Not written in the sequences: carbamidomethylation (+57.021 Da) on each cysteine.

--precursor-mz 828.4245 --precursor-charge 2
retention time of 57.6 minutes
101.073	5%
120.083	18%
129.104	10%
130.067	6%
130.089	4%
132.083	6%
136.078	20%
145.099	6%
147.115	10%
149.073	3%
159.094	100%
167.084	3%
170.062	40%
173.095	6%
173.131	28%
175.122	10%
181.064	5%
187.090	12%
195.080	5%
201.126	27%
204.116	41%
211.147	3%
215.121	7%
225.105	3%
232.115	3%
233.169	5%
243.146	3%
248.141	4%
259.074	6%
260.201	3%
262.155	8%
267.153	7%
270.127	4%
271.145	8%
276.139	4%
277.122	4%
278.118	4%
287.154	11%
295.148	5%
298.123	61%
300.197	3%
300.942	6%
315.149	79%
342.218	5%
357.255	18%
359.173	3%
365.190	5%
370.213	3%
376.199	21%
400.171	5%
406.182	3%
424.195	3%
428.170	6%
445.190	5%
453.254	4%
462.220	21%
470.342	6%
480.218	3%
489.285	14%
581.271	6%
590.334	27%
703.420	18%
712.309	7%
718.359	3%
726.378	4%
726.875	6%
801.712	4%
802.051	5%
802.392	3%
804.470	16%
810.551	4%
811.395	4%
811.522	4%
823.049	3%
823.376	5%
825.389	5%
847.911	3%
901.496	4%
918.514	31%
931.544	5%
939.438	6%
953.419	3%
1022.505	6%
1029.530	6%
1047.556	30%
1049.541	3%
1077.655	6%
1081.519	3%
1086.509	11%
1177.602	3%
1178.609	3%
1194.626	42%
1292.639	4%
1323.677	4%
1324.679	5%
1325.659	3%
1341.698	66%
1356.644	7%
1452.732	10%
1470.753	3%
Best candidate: WQFFENTLTINSR
Certainty: 99%
Modified residues: none | Molecular formula: C76H110N20O22 | Precursor mass error: +14.5 ppm | Backbone bonds with an ion: 11 of 12 | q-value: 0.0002 | Observed mass: 1654.834 Da | Residues the ladder does not order: W1-Q2
Annotated peaks: y1 = 175.12 | y2 = 262.16 | y3 = 376.20 | y4 = 489.29 | y5 = 590.33 | y6 = 703.42 | y7 = 804.47 | y8 = 918.51 | y9 = 1047.56 | y10 = 1194.63 | y11 = 1341.70 | b2 = 315.15 | b3 = 462.22 | y3-NH3 = 359.17 | y10-NH3 = 1177.60 | y11-H2O = 1323.68 | y11-NH3 = 1324.68 | y12-NH3 = 1452.73 | y12-H2O^2 = 726.38 | y12-NH3^2 = 726.88 | b2-NH3 = 298.12 | b3-NH3 = 445.19 | a2 = 287.15 | int. QF-CO = 248.14 | int. FF-CO = 267.15 | int. QF = 276.14 | int. FE = 277.12 | int. FF = 295.15 | int. FFE-H2O = 406.18 | int. FFE = 424.20 | immonium Q = 101.07 | immonium F = 120.08 | immonium W = 159.09 | y10-NH3 13C = 1178.61

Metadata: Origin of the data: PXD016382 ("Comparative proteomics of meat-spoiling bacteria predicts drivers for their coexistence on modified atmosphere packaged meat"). Proteins were cut into peptides with trypsin. Instrument: Q Exactive HF-X; fragmentation: HCD.